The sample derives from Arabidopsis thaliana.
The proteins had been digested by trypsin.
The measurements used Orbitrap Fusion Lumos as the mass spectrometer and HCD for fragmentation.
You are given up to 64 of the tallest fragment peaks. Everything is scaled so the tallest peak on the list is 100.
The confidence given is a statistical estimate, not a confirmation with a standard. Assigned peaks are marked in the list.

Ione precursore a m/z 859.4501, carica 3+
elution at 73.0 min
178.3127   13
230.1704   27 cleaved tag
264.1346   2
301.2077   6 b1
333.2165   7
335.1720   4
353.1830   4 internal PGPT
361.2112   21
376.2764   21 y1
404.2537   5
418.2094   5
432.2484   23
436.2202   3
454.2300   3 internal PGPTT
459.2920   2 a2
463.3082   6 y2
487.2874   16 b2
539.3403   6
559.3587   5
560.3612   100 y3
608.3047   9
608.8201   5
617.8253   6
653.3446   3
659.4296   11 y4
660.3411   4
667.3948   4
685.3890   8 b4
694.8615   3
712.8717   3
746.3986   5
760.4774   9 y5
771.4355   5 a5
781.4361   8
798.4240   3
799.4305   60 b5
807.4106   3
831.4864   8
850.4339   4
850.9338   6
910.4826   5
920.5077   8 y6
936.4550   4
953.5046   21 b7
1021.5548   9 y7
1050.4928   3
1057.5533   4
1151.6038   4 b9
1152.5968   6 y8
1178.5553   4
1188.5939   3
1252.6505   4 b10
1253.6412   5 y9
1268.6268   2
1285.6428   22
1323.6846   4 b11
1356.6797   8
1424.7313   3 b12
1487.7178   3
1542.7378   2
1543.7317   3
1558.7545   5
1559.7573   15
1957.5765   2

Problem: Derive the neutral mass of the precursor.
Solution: The neutral mass is 2575.328 Da, from (m/z − 1.00728) × 3.

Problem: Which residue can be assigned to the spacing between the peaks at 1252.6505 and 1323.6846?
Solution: Difference 71.0341, in line with alanine (A) (residue mass 71.0371).

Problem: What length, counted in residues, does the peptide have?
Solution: A total of 20 residues.

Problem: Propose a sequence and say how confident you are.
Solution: (tmt)-AWPTNPGPTTATMTC(cam)TVPSK(tmt) (0.99)

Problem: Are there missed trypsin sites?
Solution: Zero.